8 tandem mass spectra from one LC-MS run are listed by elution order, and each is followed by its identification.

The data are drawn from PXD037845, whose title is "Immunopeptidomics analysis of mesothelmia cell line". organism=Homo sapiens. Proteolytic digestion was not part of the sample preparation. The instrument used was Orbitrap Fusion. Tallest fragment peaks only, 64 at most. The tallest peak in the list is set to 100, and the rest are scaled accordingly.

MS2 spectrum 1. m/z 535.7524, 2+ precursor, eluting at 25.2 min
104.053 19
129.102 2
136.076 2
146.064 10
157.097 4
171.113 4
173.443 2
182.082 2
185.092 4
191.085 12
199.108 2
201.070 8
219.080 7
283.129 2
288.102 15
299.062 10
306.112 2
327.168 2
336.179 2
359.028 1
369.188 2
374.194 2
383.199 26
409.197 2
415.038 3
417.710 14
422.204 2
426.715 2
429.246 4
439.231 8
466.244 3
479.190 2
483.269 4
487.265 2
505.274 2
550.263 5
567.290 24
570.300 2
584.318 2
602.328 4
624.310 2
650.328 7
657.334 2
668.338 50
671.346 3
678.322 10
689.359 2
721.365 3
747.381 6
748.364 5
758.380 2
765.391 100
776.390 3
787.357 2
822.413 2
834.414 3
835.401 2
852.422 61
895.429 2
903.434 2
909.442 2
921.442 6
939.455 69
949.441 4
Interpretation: MSSPTQRTY (0.99)
Formula: C44H71N13O16S; Precursor mass error: +3.7 ppm; Matched intensity: 84%; Species: Homo sapiens; Observed mass: 1069.490 Da
Assignments:
104.053 Imm-M
136.076 Imm-Y
157.097 internal-SP-CO
171.113 internal-PT-CO
182.082 y1
185.092 internal-SP
191.085 a2
199.108 internal-PT
201.070 b2-H2O
219.080 b2
283.129 y2
288.102 b3-H2O
306.112 b3
327.168 internal-PTQ
374.194 y6-H2O++
383.199 y6++
417.710 y7-H2O++
422.204 y3-NH3
426.715 y7++
439.231 y3
483.269 internal-PTQR
487.265 internal-TQRT
550.263 y4-NH3
567.290 y4
584.318 internal-PTQRT
650.328 y5-H2O
668.338 y5
747.381 y6-H2O
748.364 y6-NH3
765.391 y6
834.414 y7-H2O
835.401 y7-NH3
852.422 y7
921.442 y8-H2O
939.455 y8

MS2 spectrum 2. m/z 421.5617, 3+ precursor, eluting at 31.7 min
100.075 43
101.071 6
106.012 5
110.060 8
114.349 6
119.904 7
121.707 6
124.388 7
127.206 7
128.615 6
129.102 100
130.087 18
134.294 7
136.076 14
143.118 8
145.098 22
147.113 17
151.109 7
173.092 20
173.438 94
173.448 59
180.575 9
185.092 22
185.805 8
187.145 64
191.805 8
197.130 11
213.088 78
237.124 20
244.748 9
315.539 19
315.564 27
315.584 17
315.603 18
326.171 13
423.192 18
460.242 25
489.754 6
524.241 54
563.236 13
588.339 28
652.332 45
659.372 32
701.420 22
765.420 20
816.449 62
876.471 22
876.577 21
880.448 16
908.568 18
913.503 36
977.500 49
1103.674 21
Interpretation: ATLPDLKTM[Oxidation]EK (0.99)
Formula: C54H95N13O19S; Precursor mass error: +3.5 ppm; Matched intensity: 44%; Species: Homo sapiens; Observed mass: 1261.663 Da
Assignments:
129.102 y1-H2O
130.087 y1-NH3
145.098 a2
147.113 y1
173.092 b2
326.171 internal-LPD
423.192 y3
460.242 y4-CH4SO
524.241 y4
588.339 y5-CH4SO
652.332 y5
701.420 y6-CH4SO
765.420 y6
816.449 y7-CH4SO
880.448 y7
913.503 y8-CH4SO
977.500 y8

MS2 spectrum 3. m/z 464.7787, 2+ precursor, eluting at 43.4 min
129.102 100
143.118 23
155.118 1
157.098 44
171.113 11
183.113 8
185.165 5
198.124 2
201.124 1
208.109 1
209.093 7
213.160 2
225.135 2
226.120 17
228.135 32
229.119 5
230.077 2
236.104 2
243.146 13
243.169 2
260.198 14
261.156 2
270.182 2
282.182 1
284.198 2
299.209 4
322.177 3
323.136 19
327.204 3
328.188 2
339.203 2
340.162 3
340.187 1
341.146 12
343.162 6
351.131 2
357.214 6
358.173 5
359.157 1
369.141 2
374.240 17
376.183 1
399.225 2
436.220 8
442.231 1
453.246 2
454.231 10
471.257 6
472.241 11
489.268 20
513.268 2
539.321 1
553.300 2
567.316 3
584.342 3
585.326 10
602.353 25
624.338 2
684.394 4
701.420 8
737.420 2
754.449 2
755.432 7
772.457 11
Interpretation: GVAVIDNKL (0.99)
Formula: C41H73N11O13; Precursor mass error: +4.2 ppm; Matched intensity: 77%; Species: Homo sapiens; Observed mass: 927.543 Da
Assignments:
129.102 a2
143.118 internal-VA-CO
157.098 b2
171.113 internal-VA
185.165 internal-VI-CO
201.124 internal-ID-CO
213.160 internal-VI
228.135 b3
229.119 internal-ID
230.077 internal-DN
243.146 internal-NK
243.169 y2-NH3
260.198 y2
270.182 internal-VAV
284.198 internal-AVI
299.209 a4
327.204 b4
328.188 internal-VID
343.162 internal-IDN
357.214 y3-NH3
358.173 internal-DNK
374.240 y3
399.225 internal-AVID
442.231 internal-VIDN
471.257 y4-H2O
472.241 y4-NH3
489.268 y4
584.342 y5-H2O
585.326 y5-NH3
602.353 y5
684.394 y6-NH3
701.420 y6
754.449 y7-H2O
755.432 y7-NH3
772.457 y7

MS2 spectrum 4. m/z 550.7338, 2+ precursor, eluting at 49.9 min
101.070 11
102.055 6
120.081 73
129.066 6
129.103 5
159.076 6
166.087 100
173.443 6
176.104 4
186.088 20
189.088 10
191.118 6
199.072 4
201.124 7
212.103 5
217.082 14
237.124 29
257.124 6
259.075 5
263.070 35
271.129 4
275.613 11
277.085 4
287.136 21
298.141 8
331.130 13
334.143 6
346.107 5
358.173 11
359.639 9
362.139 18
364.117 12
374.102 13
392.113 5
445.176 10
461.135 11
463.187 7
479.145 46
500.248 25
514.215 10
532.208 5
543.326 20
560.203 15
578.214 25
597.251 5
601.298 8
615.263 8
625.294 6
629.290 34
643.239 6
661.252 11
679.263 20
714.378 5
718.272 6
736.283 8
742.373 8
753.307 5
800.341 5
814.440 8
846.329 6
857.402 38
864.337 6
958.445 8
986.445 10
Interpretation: SEM[Oxidation]DVTGQAF (0.99)
Formula: C45H69N11O19S; Precursor mass error: +3.5 ppm; Matched intensity: 68%; Observed mass: 1099.453 Da
Assignments:
101.070 Imm-Q
102.055 Imm-E
120.081 Imm-F
159.076 internal-TG
166.087 y1
186.088 internal-GQ
189.088 a2
199.072 b2-H2O
201.124 internal-VT
217.082 b2
237.124 y2
257.124 internal-GQA
259.075 internal-EM[Oxidation]-H2O
263.070 internal-M[Oxidation]D
277.085 internal-EM[Oxidation]
287.136 internal-TGQ
346.107 b3-H2O
358.173 internal-TGQA
362.139 internal-M[Oxidation]DV
364.117 b3
374.102 internal-EM[Oxidation]D-H2O
392.113 internal-EM[Oxidation]D
461.135 b4-H2O
463.187 internal-M[Oxidation]DVT
479.145 b4
514.215 b5-CH4SO
560.203 b5-H2O
578.214 b5
615.263 b6-CH4SO
661.252 b6-H2O
679.263 b6
718.272 b7-H2O
736.283 b7
800.341 b8-CH4SO
846.329 b8-H2O
864.337 b8

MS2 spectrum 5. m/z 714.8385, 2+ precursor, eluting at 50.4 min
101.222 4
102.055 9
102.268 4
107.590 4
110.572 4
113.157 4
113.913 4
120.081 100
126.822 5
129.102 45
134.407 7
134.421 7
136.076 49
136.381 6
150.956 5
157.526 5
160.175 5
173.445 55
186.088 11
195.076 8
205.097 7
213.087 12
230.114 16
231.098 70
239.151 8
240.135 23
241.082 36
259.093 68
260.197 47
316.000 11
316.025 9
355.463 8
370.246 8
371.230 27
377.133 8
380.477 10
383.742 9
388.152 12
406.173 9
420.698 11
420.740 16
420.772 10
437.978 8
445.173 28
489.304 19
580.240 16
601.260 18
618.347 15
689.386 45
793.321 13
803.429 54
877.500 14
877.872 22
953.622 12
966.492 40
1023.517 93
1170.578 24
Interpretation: EEFGYNAETQKL (0.99)
Formula: C63H93N15O23; Precursor mass error: +3.9 ppm; Matched intensity: 67%; Species: Homo sapiens; Observed mass: 1427.662 Da
Assignments:
102.055 a1
120.081 Imm-F
136.076 Imm-Y
186.088 internal-NA
205.097 internal-FG
230.114 internal-TQ
231.098 a2
241.082 b2-H2O
259.093 b2
260.197 y2
370.246 y3-H2O
371.230 y3-NH3
388.152 b3-H2O
406.173 internal-GYNA
445.173 b4-H2O
489.304 y4
618.347 y5
689.386 y6
793.321 b7-H2O
803.429 y7
966.492 y8
1023.517 y9
1170.578 y10

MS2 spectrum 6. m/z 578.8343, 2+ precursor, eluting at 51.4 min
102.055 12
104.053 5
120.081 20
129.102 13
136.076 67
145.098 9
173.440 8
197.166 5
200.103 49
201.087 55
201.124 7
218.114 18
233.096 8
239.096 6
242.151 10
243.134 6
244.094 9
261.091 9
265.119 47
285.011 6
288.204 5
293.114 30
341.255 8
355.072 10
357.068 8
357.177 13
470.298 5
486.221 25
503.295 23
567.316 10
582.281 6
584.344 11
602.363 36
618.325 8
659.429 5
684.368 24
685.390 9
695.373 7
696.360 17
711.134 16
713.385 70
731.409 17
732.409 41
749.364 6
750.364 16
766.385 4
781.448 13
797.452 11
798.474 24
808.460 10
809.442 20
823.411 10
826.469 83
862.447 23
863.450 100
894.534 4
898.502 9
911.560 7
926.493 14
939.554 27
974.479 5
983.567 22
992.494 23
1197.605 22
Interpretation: KVIENELIQA (0.99)
Formula: C51H89N13O17; Precursor mass error: +3.5 ppm; Matched intensity: 39%; Species: Homo sapiens; Observed mass: 1155.654 Da
Assignments:
102.055 Imm-E
200.103 y2-H2O
201.087 y2-NH3
218.114 y2
341.255 b3
357.177 internal-IEN
470.298 b4
486.221 internal-IENE
567.316 b5-NH3
584.344 b5
685.390 a6
695.373 b6-H2O
696.360 b6-NH3
713.385 b6
798.474 a7
808.460 b7-H2O
809.442 b7-NH3
826.469 b7
911.560 a8
939.554 b8
Probable second peptide in the scan: YEMEVSQRL/2 at m/z 577.78, with y2 288.204, b2 293.114, y4 503.295, y5 602.363, y6 731.409, y7 862.447

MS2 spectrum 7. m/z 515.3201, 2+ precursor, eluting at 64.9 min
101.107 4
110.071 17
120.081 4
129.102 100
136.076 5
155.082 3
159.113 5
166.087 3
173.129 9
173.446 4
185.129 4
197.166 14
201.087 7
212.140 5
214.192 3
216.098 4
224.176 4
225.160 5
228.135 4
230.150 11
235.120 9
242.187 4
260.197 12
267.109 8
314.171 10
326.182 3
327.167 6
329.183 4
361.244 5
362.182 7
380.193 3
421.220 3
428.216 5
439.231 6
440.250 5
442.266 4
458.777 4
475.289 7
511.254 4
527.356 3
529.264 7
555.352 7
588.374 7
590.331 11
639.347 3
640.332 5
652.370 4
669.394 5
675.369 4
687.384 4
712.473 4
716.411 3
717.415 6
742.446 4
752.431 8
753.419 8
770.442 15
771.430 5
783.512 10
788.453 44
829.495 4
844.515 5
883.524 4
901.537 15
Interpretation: KIAELNTKL (0.99)
Formula: C46H84N12O14; Precursor mass error: +2.6 ppm; Matched intensity: 39%; Species: Homo sapiens; Observed mass: 1028.626 Da
Assignments:
101.107 a1
214.192 a2
224.176 b2-H2O
225.160 b2-NH3
242.187 b2
260.197 y2
314.171 internal-IAE
329.183 internal-LNT
361.244 y3
428.216 internal-AELN
442.266 b4
475.289 y4
527.356 a5
555.352 b5
588.374 y5
652.370 b6-NH3
669.394 b6
717.415 y6
742.446 a7
752.431 b7-H2O
753.419 b7-NH3
770.442 b7
771.430 y7-NH3
788.453 y7
883.524 y8-H2O
901.537 y8

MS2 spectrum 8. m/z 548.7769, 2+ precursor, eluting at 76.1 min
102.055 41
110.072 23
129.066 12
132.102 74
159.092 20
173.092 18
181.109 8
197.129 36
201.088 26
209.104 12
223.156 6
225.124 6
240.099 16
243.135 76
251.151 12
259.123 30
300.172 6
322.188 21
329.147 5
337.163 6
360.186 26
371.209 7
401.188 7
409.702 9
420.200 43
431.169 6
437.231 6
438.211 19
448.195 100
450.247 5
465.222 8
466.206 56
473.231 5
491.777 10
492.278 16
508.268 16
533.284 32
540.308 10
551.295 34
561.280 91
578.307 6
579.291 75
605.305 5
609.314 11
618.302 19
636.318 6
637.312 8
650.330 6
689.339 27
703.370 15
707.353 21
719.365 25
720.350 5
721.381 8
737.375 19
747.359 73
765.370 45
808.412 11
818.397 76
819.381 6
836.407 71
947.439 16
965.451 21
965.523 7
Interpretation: EQAHLWAEL (0.99)
Formula: C50H73N13O15; Precursor mass error: +4.0 ppm; Matched intensity: 73%; Observed mass: 1095.539 Da
Assignments:
102.055 a1
110.072 Imm-H
132.102 y1
159.092 Imm-W
173.092 internal-AE-CO
181.109 internal-AH-CO
201.088 internal-AE
209.104 internal-AH
223.156 internal-HL-CO
240.099 b2-H2O
243.135 y2-H2O
251.151 internal-HL
300.172 internal-LW
322.188 internal-AHL
329.147 b3
337.163 internal-QAH
371.209 internal-LWA
409.702 b7-H2O++
437.231 internal-HLW
438.211 a4
448.195 b4-H2O
450.247 internal-QAHL
466.206 b4
508.268 internal-AHLW
551.295 a5
561.280 b5-H2O
579.291 b5
737.375 a6
747.359 b6-H2O
765.370 b6
808.412 a7
818.397 b7-H2O
819.381 b7-NH3
836.407 b7
947.439 b8-H2O
965.451 b8